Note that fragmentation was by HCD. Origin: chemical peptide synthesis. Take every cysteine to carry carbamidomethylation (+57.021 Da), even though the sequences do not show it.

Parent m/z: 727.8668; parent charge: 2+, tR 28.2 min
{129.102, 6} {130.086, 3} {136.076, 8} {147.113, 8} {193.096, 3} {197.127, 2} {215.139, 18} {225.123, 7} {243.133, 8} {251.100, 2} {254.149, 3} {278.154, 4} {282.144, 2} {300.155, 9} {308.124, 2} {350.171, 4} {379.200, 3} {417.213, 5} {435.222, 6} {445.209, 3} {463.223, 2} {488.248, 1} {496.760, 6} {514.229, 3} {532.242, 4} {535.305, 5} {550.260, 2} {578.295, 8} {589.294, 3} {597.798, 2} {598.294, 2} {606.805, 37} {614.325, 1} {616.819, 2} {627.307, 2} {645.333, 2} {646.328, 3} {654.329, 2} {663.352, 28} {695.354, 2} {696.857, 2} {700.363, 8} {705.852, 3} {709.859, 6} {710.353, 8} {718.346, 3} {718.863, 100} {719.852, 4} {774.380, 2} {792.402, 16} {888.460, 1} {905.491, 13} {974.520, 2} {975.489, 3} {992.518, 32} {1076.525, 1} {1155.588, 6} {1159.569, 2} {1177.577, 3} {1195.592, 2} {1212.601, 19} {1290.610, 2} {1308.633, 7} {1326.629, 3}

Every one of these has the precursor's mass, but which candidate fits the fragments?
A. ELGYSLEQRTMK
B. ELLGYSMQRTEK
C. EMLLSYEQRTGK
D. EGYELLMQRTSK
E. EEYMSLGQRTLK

A, which is ELGYSLEQRTMK. Matched ions (b and y): 20 for A, 8 for B, 3 for C, 3 for D and 3 for E.

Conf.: very high, 99%
Annotation: 147.11 [y1], 278.15 [y2], 379.20 [y3], 535.31 [y4], 663.35 [y5], 792.40 [y6], 905.49 [y7], 992.52 [y8], 496.76 [y8²⁺], 1155.59 [y9], 578.30 [y9²⁺], 1212.60 [y10], 606.81 [y10²⁺], 243.13 [b2], 300.16 [b3], 463.22 [b4], 1076.53 [b9], 1177.58 [b10], 589.29 [b10²⁺], 1308.63 [b11], 129.10 [y1-H2O], 130.09 [y1-NH3], 646.33 [y5-NH3], 888.46 [y7-NH3], 974.52 [y8-H2O], 975.49 [y8-NH3], 488.25 [y8-NH3²⁺], 1195.59 [y10-NH3], 597.80 [y10-H2O²⁺], 598.29 [y10-NH3²⁺], 225.12 [b2-H2O], 282.14 [b3-H2O], 445.21 [b4-H2O], 532.24 [b5-H2O], 645.33 [b6-H2O], 1159.57 [b10-H2O], 1290.61 [b11-H2O], 215.14 [a2], 435.22 [a4], 718.86 [parent-H2O²⁺], 251.10 [internal-YS], 308.12 [internal-GYS], 136.08 [imm Y]